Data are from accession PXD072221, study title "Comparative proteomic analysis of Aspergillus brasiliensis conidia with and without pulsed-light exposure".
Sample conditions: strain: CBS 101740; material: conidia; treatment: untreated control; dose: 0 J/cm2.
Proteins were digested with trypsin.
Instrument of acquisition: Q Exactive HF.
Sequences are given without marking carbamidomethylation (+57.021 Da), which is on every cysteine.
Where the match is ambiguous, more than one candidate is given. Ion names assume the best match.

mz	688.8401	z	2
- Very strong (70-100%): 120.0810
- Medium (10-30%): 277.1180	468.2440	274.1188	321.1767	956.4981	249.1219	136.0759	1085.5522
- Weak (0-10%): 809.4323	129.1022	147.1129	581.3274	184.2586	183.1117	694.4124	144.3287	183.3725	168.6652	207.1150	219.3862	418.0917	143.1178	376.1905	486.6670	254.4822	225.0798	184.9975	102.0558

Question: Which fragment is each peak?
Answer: y1 +K 147.1129, y3 +SS 321.1767, y4 +F 468.2440, y5 +L 581.3274, y6 +I 694.4124, y7 +D 809.4323, y8 +F 956.4981, y9 +E 1085.5522, y1-H2O 129.1022, b3-H2O 274.1188, int. FE-CO 249.1219, int. FE 277.1180, imm E 102.0558, imm F 120.0810

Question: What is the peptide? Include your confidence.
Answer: GSFEFDILFSSK
Assignment confidence: 0.99

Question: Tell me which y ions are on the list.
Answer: y1, y3, y4, y5, y6, y7, y8 and y9.